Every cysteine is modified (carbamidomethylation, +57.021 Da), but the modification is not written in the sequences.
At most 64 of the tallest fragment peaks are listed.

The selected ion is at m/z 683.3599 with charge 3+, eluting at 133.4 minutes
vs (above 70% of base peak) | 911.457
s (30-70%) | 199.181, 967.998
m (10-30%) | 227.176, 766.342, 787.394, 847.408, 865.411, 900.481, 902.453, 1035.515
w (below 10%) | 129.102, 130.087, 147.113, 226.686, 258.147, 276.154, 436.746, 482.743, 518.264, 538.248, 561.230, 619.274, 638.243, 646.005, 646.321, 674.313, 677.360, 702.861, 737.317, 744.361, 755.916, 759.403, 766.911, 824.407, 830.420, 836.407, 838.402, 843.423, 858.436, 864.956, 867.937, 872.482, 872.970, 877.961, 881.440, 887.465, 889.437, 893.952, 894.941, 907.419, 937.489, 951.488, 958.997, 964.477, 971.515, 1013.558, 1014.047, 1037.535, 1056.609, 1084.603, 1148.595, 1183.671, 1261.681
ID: IISSDRDLLAVVFYGTEK with a sodium ion in place of a proton (+21.982 Da); the site is not settled [90%]
Protein: X-ray repair cross-complementing protein 6 (XRCC6, P12956); Species: Homo sapiens
Fragment annotation:
- y1-18, 129.102
- y1-17, 130.087
- y1, 147.113
- a2, 199.181
- b2, 227.176
- y8^2+, 482.743
- y9^2+, 518.264
- y5, 619.274
- parent-18^3+, 677.360
- a7, 759.403
- y6, 766.342
- y13^2+, 766.911
- b7, 787.394
- y7, 865.411
- y15^2+, 867.937
- a8, 872.482
- b8, 900.481
- y16-18^2+, 902.453
- y16^2+, 911.457
- b17^2+, 951.488
- y17-18^2+, 958.997
- y8, 964.477
- y17^2+, 967.998
- b9, 1013.558
- y9, 1035.515
- a10, 1056.609
- b10, 1084.603
- y10, 1148.595
- b11, 1183.671
- y11, 1261.681

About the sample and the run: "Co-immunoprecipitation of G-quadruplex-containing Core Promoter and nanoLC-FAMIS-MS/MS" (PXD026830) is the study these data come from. Material from Homo sapiens was analysed. Sample details: strain: HEK293T; material: nuclear extract; extract: pull-down with biotinylated G4-containing core promoter DNA; treatment: vehicle (DMSO). The proteins were cleaved with trypsin. Precursors were fragmented using HCD; instrument: Orbitrap Exploris 480.